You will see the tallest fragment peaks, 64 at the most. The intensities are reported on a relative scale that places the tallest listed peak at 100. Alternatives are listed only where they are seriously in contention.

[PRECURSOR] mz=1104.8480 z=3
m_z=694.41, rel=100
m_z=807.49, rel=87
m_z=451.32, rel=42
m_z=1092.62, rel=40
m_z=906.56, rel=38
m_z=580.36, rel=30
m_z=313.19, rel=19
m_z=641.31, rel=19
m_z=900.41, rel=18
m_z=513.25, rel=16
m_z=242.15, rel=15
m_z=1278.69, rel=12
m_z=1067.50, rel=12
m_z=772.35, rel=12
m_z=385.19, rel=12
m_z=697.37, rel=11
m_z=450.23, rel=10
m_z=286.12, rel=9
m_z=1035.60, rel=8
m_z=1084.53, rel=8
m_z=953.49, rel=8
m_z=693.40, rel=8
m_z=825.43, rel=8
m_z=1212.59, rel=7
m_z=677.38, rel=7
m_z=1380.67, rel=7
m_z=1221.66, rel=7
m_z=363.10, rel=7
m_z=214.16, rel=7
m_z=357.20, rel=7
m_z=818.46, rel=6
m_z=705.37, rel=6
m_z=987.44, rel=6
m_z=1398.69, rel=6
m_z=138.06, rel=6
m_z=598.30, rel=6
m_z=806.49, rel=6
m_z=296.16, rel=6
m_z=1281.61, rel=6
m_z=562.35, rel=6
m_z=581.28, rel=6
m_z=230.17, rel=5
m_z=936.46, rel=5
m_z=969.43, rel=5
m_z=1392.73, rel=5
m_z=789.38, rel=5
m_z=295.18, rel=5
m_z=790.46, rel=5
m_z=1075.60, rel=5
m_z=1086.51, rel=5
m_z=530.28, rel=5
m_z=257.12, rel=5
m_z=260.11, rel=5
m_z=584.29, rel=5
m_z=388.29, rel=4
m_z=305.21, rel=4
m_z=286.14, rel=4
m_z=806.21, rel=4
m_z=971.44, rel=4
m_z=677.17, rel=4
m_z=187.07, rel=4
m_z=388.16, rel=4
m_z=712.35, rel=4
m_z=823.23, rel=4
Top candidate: QLAPGMVQQMQSVC(cam)SDC(cam)NGEGEVINEK(tmtpro)
Match probability: 0.99
Chemical formula: C128[13C]7H223N37[15N]2O49S4; Theoretical neutral mass: 3311.5215 Da; Precursor error: +0.2 ppm; Share of listed intensity explained: 83%; Cleavages seen: 19 of 26; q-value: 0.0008; Precursor neutral mass: 3311.522 Da; Order not shown by the fragments: Q1-L2, P4-M6, S12-V13, C14-C17
Fragment annotation: 187.07 is internal GE | 214.16 is a2 | 242.15 is b2 | 257.12 is internal QQ | 260.11 is internal QM | 286.12 is internal PGM | 286.14 is internal GEV | 295.18 is b3-H2O | 296.16 is b3-NH3 | 305.21 is whole tag | 313.19 is b3 | 363.10 is internal C(cam)SD | 385.19 is internal PGMV | 388.16 is internal QQM | 450.23 is b5-NH3 | 451.32 is y1 | 513.25 is internal PGMVQ | 562.35 is y2-H2O | 580.36 is y2 | 581.28 is b6-NH3 | 598.30 is b6 | 641.31 is internal PGMVQQ | 677.38 is y3-NH3 | 694.41 is y3 | 697.37 is b7 | 790.46 is y4-NH3 | 807.49 is y4 | 825.43 is b8 | 906.56 is y5 | 936.46 is b9-NH3 | 953.49 is b9 | 1035.60 is y6 | 1067.50 is b10-NH3 | 1075.60 is y7-NH3 | 1084.53 is b10 | 1092.62 is y7 | 1212.59 is b11 | 1221.66 is y8 | 1278.69 is y9 | 1281.61 is b12-H2O | 1380.67 is b13-H2O | 1392.73 is y10 | 1398.69 is b13

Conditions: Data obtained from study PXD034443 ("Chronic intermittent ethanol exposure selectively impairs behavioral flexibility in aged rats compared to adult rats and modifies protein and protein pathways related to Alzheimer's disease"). In terms of species, the sample is from Rattus norvegicus. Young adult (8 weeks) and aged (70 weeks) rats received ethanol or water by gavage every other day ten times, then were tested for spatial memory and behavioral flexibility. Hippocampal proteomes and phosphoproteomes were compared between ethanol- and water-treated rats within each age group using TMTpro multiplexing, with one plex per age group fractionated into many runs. Digestion was done with trypsin. Mass spectrometer used: Q Exactive HF.